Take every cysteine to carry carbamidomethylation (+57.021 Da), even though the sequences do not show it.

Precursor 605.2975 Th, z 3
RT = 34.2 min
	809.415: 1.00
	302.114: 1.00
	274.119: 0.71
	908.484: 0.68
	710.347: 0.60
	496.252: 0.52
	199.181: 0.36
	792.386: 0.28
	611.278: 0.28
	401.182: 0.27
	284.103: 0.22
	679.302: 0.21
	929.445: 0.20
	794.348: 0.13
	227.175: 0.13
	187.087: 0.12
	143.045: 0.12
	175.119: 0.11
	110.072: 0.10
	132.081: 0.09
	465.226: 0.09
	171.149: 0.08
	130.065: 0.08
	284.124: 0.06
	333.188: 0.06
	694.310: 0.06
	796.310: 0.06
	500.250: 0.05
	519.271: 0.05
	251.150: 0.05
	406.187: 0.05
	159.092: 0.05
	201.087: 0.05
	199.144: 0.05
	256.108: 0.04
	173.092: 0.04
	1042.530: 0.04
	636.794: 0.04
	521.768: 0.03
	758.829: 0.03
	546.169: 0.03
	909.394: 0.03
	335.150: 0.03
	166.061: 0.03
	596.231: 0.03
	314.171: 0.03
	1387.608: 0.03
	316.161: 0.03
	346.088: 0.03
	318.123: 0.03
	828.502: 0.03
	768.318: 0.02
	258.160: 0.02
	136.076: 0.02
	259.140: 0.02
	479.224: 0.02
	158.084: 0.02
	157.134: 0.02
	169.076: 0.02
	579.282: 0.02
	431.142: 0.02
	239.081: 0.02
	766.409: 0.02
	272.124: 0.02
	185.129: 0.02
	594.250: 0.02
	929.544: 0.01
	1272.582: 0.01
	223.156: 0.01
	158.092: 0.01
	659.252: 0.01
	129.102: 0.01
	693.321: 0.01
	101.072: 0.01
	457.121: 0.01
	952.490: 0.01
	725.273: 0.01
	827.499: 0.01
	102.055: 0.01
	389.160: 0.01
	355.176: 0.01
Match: LLAEDDDLHLCLACR [90%]
Calculated mass: 1812.8499 Da
Error: +11.5 ppm
Taxon: Mus musculus
Stretches of unproven order: none
Assignments: y1 (175.119), y2 (335.150), y3 (406.187), y4 (519.271), y5 (679.302), y6 (792.386), y7 (929.445), y7^2+ (465.226), y8 (1042.530), y8^2+ (521.768), y9^2+ (579.282), y10 (1272.582), y10^2+ (636.794), y11 (1387.608), y11^2+ (694.310), y12^2+ (758.829), y13^2+ (794.348), b2 (227.175), y1-17 (158.092), y2-17 (318.123), y3-17 (389.160), a2 (199.181), int(LAE) (314.171), int(DDD) (346.088), int(AEDD) (431.142), imm. E (102.055), imm. H (110.072)

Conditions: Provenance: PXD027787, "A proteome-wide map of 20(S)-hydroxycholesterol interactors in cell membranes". The material is from Mus musculus. Recorded for this sample: strain: NIH3T3; material: cell lysate; extract: biotinylated 20(S)-hydroxycholesterol probe pulldown. For digestion, trypsin was used. The fragmentation method was HCD.